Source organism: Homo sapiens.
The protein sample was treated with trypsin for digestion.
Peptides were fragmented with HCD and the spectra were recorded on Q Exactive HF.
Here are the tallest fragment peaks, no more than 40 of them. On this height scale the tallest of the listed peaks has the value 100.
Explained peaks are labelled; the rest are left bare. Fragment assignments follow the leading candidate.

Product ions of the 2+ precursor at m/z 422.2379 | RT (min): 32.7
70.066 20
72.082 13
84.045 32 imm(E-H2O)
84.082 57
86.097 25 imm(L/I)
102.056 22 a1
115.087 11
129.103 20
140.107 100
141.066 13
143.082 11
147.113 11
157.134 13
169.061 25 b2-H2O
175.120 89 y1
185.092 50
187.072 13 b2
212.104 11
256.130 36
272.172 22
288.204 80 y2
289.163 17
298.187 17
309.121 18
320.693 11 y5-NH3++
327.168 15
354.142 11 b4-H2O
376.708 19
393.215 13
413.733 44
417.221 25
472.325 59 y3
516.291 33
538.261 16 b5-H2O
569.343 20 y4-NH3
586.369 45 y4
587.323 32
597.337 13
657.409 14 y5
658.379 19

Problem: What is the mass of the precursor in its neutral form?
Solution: Mass (neutral) 842.461 Da, computed as (m/z − 1.00728) × 2.

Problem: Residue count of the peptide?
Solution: Residue count: 7.

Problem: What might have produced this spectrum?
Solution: EGANK[Propionyl]LR (0.90)